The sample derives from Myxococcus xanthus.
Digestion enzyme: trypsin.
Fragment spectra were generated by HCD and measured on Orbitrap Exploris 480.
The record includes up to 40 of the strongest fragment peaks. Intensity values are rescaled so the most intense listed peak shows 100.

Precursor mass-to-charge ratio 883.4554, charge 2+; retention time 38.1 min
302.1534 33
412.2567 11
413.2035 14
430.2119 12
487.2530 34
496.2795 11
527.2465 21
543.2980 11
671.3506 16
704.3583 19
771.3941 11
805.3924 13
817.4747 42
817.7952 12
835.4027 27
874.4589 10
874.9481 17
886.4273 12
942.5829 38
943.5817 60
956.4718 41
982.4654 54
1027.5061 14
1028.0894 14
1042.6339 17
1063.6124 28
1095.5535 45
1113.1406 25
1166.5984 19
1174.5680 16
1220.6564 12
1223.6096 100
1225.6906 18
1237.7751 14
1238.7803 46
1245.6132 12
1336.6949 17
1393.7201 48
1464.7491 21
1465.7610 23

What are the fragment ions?
704.3583: y6; 835.4027: y7 +M; 982.4654: y8 +F; 1095.5535: y9 +L; 1166.5984: y10 +A; 1223.6096: y11 +G; 1336.6949: y12 +L; 1393.7201: y13 +G; 1464.7491: y14 +A; 302.1534: b3 +MAV; 430.2119: b5 +AG; 543.2980: b6 +L; 671.3506: b8 +GA; 874.4589: precursor-H2O^2+; 874.9481: precursor-NH3^2+; 1465.7610: y14 M+1

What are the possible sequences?
#1 MAVAGLGALFMTEEGIR, confident

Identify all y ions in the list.
y6, y7, y8, y9, y10, y11, y12, y13 and y14.